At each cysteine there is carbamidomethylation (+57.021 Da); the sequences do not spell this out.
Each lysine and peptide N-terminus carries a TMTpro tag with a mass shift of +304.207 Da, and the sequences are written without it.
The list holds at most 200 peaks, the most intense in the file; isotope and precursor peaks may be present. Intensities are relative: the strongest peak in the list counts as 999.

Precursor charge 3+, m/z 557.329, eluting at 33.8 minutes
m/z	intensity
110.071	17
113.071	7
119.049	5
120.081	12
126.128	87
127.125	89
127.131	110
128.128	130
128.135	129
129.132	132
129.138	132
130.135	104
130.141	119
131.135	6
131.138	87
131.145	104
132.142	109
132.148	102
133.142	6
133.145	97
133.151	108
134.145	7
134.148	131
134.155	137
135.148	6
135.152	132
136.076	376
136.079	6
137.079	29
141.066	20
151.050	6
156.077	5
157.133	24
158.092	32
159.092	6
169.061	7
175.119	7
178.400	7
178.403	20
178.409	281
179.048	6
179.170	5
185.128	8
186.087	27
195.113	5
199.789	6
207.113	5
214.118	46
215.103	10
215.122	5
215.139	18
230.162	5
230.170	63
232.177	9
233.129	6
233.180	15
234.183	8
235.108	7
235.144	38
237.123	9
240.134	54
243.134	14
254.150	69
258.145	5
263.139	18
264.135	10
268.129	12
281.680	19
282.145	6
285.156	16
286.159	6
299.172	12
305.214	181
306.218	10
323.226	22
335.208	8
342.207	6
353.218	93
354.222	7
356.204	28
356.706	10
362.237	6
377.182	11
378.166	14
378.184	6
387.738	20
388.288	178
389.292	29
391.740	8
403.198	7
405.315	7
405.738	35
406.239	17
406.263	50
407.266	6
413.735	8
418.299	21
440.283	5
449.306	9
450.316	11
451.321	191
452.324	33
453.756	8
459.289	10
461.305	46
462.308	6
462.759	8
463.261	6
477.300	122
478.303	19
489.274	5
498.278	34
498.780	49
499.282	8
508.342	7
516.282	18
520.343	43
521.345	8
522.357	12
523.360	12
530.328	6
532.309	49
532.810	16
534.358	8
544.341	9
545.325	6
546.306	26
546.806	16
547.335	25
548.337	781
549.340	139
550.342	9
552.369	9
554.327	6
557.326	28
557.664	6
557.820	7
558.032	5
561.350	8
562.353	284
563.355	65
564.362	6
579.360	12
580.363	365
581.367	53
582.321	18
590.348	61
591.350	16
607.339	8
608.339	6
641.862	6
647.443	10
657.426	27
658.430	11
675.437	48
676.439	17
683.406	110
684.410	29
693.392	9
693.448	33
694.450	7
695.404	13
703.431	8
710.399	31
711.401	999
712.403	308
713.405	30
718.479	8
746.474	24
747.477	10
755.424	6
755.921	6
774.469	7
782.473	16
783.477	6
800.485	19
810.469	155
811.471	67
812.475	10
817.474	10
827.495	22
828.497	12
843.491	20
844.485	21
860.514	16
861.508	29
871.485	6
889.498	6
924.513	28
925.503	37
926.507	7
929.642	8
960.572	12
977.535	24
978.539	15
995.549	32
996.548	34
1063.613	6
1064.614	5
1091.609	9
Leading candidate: TAAYVNAIE[-18.0106]K
Confidence: more likely than not, 65%
What each peak is:
126.13,reporter
127.13,reporter
127.13,reporter
128.13,reporter
128.14,reporter
129.13,reporter
129.14,reporter
130.14,reporter
130.14,reporter
131.14,reporter
131.14,reporter
131.15,reporter
132.14,reporter
132.15,reporter
133.14,reporter
133.15,reporter
133.15,reporter
134.15,reporter
134.15,reporter
134.16,reporter
135.15,reporter
135.15,reporter
136.08,Imm-Y
137.08,Imm-Y isotope
157.13,int AI-CO
158.09,int NA-CO
185.13,int AI
186.09,int NA
207.11,int AY-CO
214.12,int VN
215.12,int VN isotope
235.11,int AY
235.14,int YV-CO
263.14,int YV
281.68,y2++
285.16,int VNA
286.16,int VNA isotope
299.17,int NAI
305.21,intact tag
306.22,intact tag isotope
377.18,int YVN
378.18,int YVN isotope
406.26,b1
407.27,b1 isotope
449.31,a2
451.32,y1
452.32,y1 isotope
459.29,b2-H2O
477.30,b2
478.30,b2 isotope
520.34,a3
521.35,a3 isotope
530.33,b3-H2O
544.34,y2-H2O
545.33,y2-NH3
548.34,b3
549.34,b3 isotope
550.34,b3 2nd isotope
562.35,y2
563.36,y2 isotope
564.36,y2 2nd isotope
657.43,y3-H2O
658.43,y3-H2O isotope
675.44,y3
676.44,y3 isotope
683.41,a4
684.41,a4 isotope
693.39,b4-H2O
711.40,b4
712.40,b4 isotope
713.41,b4 2nd isotope
746.47,y4
747.48,y4 isotope
782.47,a5
783.48,a5 isotope
810.47,b5
811.47,b5 isotope
812.48,b5 2nd isotope
843.49,y5-NH3
860.51,y5
924.51,b6
977.54,b7-H2O
978.54,b7-H2O isotope
995.55,b7
996.55,b7 isotope
1091.61,b8-NH3

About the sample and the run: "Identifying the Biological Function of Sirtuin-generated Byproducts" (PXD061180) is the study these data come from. Source species: Homo sapiens. Recorded for this sample: strain: HCT116; material: cell lysate; extract: soluble fraction after 48-58 °C heat gradient; multiplexed treatments: water control, O-acetyl-ADP-ribose, ADP-ribose, nicotinamide, NAD, AMP (1 mM each). The proteins had been digested by trypsin. Recorded with HCD fragmentation (instrument: Orbitrap Fusion Lumos).